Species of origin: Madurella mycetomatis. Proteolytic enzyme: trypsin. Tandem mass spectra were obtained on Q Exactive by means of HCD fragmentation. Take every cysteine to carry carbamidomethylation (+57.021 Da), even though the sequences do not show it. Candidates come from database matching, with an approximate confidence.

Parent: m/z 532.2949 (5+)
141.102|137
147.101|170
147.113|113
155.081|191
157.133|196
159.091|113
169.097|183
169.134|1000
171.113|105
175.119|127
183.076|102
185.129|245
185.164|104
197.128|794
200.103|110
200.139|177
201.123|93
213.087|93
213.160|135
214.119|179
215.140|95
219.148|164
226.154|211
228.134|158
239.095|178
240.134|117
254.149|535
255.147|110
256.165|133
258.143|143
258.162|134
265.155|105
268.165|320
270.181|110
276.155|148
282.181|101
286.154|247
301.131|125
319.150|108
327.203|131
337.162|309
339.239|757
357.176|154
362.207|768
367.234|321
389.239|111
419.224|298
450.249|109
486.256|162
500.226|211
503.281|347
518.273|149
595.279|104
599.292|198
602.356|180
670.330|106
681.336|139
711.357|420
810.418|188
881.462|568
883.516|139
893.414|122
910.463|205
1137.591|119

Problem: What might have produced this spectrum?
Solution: AQHYVAQLDKELSKYPALVNLEK, probable, 90%

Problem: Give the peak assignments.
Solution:
* 147.11 = y(1)
* 183.08 = b(2)-NH3
* 200.10 = b(2)
* 258.14 = y(2)-H2O
* 276.16 = y(2)
* 319.15 = b(3)-H2O
* 337.16 = b(3)
* 389.24 = y(3)
* 486.26 = y(4)-NH3
* 500.23 = b(4)
* 503.28 = y(4)
* 599.29 = b(5)
* 602.36 = y(5)
* 670.33 = b(6)
* 883.52 = y(8)

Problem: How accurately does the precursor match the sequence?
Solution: By calculation the m/z is 532.2918, which means an error of +5.9 ppm.

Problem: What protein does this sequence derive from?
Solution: Protein YOP1 (MMYC01_201445, A0A175W4R3), residues 8 to 30.